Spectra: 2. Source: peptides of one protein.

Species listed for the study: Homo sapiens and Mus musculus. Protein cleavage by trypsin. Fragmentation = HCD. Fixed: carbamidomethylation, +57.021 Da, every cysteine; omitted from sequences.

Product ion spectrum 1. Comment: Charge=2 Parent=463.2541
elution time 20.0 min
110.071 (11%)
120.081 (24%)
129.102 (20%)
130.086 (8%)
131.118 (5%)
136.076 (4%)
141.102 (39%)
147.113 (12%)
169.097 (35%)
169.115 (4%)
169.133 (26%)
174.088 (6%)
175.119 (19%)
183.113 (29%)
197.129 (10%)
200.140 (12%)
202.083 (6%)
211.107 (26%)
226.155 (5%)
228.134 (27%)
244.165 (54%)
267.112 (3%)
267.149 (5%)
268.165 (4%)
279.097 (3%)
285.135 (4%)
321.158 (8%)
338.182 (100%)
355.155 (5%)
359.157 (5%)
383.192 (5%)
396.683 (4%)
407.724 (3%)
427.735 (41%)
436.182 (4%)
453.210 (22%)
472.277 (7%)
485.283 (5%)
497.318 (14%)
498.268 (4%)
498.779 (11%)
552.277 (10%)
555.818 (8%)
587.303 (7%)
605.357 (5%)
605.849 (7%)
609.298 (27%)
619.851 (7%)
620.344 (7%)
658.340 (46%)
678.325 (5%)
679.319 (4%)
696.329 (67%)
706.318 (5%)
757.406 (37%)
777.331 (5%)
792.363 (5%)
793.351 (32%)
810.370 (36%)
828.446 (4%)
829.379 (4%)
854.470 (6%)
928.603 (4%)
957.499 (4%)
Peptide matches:
#1 APVADVEPK, 99%
Ion assignments:
| m/z | ion |
|---|---|
| 147.113 | y_1 |
| 244.165 | y_2 |
| 472.277 | y_4 |
| 587.303 | y_5 |
| 658.340 | y_6 |
| 757.406 | y_7 |
| 427.735 | y_8++ |
| 169.097 | b_2 |
| 268.165 | b_3 |
| 129.102 | y_1-H2O |
| 130.086 | y_1-NH3 |
| 226.155 | y_2-H2O |
| 321.158 | y_6-NH3++ |
| 141.102 | a_2 |
| 383.192 | PVAD internal |

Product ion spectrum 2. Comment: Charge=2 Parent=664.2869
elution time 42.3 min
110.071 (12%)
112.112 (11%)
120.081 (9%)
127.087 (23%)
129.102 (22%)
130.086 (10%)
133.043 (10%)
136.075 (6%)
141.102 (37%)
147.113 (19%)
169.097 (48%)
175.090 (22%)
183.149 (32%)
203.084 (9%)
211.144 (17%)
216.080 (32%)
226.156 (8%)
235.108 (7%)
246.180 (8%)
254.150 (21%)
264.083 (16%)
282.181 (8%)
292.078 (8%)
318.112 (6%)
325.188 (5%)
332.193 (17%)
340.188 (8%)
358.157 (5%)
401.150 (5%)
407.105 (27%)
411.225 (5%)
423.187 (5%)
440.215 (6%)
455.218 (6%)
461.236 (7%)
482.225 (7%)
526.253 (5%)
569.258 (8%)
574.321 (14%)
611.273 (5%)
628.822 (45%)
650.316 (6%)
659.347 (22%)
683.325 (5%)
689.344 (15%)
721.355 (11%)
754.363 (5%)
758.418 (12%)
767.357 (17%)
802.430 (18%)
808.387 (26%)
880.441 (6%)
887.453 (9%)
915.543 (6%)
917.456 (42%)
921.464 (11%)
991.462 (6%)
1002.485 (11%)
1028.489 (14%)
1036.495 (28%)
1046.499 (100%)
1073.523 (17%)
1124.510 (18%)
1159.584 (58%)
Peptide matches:
#1 CMDLSASAMDVK, 99%
Ion assignments:
| m/z | ion |
|---|---|
| 147.113 | y_1 |
| 246.180 | y_2 |
| 650.316 | y_6 |
| 721.355 | y_7 |
| 808.387 | y_8 |
| 921.464 | y_9 |
| 461.236 | y_9++ |
| 1036.495 | y_10 |
| 292.078 | b_2 |
| 407.105 | b_3 |
| 129.102 | y_1-H2O |
| 130.086 | y_1-NH3 |
| 133.043 | a_1 |
| 264.083 | a_2 |
Looks chimeric with: APIEDLDLEGQK, charge 2, m/z 664.34; its peaks: b_2 169.097, b_3 282.181, y_3 332.193, b_4 411.225, b_5 526.253, y_5 574.321, y_6 689.344, b_7 754.363, y_7 802.430, y_8 917.456, y_9 1046.499, y_10 1159.584

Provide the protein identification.
Protein piccolo (Pclo, Q9QYX7, Mus musculus).